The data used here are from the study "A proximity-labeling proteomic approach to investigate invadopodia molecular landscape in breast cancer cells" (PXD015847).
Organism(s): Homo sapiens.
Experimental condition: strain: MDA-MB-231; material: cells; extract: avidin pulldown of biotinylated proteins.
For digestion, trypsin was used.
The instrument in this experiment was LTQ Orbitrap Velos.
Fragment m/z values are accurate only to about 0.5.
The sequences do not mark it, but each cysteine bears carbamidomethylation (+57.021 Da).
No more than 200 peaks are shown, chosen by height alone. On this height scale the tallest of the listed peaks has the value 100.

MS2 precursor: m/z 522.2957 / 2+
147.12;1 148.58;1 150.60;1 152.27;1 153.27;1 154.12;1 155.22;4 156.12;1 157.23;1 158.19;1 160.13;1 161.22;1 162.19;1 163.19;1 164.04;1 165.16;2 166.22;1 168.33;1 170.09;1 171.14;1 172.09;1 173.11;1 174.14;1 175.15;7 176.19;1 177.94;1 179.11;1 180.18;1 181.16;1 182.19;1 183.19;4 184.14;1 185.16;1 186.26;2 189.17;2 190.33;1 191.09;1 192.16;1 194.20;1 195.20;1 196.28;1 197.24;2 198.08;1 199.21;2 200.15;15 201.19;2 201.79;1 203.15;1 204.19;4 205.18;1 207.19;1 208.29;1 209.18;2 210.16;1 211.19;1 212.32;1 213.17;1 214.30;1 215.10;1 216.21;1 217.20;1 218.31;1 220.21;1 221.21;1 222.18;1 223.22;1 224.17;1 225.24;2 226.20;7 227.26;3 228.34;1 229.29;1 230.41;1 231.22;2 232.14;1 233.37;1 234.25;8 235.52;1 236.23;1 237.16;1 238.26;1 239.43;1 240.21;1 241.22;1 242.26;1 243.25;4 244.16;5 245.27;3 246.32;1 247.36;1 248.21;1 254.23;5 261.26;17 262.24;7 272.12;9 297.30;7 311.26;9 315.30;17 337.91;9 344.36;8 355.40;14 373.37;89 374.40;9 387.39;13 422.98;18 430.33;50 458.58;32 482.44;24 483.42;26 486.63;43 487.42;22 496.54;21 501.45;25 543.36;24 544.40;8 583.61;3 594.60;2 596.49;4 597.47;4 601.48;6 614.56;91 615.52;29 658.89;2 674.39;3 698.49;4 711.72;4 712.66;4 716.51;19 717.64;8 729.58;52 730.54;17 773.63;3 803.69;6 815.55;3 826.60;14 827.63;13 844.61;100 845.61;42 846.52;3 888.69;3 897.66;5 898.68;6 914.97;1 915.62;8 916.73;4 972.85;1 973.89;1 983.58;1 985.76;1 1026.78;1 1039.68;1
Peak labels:
y(7): 844.61
y(5): 614.56
y(6): 729.58
b(4): 430.33
y(7) iso1: 845.61
y(5) iso1: 615.52
y(4)-H2O: 483.42
y(4): 501.45
b(5): 543.36
y(7)²⁺: 422.98
y(6) iso1: 730.54
b(3): 315.30
b(2): 200.15
y(7)-H2O: 826.60
y(3)-NH3: 387.39
b(5) iso1: 544.40
b(3)-H2O: 297.30
b(8): 897.66
y(5)-H2O: 596.49
b(2)-NH3: 183.19
Assignment: AKDDLPTRK (almost certain, 99%)
Modifications: none
Molecular formula: C44H78N14O15
Calculated mass: 1042.5771 Da
Protein: SH3 and PX domain-containing protein 2A (SH3PXD2A, Q5TCZ1)
Position in protein: 323-331
Organism: Homo sapiens
Observed mass: 1042.577 Da
Order not fixed by the main ion series: A1-K2, P6-R8